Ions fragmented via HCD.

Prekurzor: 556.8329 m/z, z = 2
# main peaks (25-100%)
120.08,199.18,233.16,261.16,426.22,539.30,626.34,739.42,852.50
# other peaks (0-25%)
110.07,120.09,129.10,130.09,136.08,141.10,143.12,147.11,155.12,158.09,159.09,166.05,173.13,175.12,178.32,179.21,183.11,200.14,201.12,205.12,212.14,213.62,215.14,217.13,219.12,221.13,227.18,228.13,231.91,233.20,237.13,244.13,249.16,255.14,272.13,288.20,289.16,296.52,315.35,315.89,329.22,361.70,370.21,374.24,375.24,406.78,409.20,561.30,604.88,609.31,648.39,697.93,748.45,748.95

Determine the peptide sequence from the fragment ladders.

The precursor at m/z 556.8329, charge 2+, has a neutral mass of 1111.651 Da.

Stepping through the y ions from the C-terminus, beginning from water plus a proton (19.018):
y1 175.12: +156.10 = R
y2 289.16: +114.04 = N
y3 426.22: +137.06 = H
y4 539.30: +113.08 = L/I
y5 626.34: +87.04 = S
y6 739.42: +113.08 = L/I
y7 852.50: +113.08 = L/I
Step from the final y ion to the whole peptide (MH+): 260.16 = possibly F + L/I (order not shown)

b-ion series, N-terminus onward, starting at 1.007 (a proton):
b2 261.16: +260.15 = possibly F + L/I (order not shown)
b3 374.24: +113.08 = L/I

So far the sequence reads <gap 260.15>LLSLHNR, with masses in place of the unread parts. Leu and Ile weigh the same, so both are written L.

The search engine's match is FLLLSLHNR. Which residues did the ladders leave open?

- FL: calculated 260.152, observed 260.15
Whole peptide: calculated 1111.650 Da, measured 1111.651.

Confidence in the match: secure, 99%
Peak identities: 175.12 y1; 289.16 y2; 426.22 y3; 539.30 y4; 626.34 y5; 739.42 y6; 370.21 y6 2+; 852.50 y7; 261.16 b2; 374.24 b3; 158.09 y1-NH3; 272.13 y2-NH3; 409.20 y3-NH3; 609.31 y5-NH3; 233.16 a2; 173.13 int(LS-CO); 183.11 int(LS-H2O); 199.18 int(LL-CO); 201.12 int(LS); 227.18 int(LL); 110.07 immonium H; 120.08 immonium F